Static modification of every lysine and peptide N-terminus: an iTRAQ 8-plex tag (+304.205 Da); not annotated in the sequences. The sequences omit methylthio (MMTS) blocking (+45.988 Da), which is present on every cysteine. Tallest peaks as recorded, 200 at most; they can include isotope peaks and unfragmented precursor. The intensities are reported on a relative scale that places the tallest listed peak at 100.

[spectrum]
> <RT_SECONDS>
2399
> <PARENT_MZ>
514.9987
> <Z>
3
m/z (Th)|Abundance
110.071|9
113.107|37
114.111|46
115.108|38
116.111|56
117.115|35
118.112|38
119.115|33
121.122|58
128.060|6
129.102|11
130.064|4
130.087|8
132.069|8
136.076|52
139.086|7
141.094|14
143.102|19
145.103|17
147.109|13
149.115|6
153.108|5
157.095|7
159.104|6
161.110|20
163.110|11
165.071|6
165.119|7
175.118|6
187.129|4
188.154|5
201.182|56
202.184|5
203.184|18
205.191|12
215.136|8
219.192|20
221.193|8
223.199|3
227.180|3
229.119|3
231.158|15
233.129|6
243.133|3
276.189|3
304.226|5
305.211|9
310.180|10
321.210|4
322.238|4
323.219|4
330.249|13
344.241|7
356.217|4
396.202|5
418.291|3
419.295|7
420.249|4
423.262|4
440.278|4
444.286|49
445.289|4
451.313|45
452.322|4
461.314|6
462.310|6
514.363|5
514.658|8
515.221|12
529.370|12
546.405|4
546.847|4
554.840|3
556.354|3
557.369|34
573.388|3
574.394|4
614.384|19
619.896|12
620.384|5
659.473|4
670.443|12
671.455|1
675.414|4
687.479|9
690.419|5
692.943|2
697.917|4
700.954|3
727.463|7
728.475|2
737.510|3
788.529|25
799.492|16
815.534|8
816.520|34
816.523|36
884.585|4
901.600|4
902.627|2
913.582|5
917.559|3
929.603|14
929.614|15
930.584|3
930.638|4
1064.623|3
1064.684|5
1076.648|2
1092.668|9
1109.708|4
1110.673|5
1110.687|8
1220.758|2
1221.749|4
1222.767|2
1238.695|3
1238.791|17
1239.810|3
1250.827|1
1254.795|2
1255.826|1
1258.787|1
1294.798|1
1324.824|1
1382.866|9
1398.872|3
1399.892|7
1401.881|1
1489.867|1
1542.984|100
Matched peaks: reporter ion (113.107) | reporter ion (114.111) | reporter ion (115.108) | reporter ion (116.111) | reporter ion (117.115) | reporter ion (118.112) | reporter ion (119.115) | reporter ion (121.122) | imm Y (136.076) | b1^2 (231.158) | tag ion (305.211) | b3^2 (344.241) | internal LIE (356.217) | y4-NH3^2 (420.249) | y1 (451.313) | b1 (461.314) | a2 (546.405) | b6^2 (546.847) | b2-NH3 (557.369) | b2 (574.394) | y2 (614.384) | a3 (659.473) | b3-NH3 (670.443) | b3 (687.479) | y3 (727.463) | a4 (788.529) | b4-NH3 (799.492) | b4 (816.523) | b5 (929.614) | y6-H2O (1064.684) | b6 (1092.668) | p (1542.984)
Peptide call: RLIELYK
Confidence: strong
Mods: only the fixed ones
Monoisotopic mass: 1541.9755 Da
Source protein: Transaldolase (TALDO1, P37837)
Location: 124-130
Taxon: Homo sapiens
Observed mass: 1541.974 Da

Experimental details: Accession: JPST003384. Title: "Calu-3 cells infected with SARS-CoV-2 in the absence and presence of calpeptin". The origin of the sample is Homo sapiens. Experimental condition: strain: Calu-3; material: cells. Proteolytic enzyme: trypsin. Mass spectrometer used: TripleTOF 5600.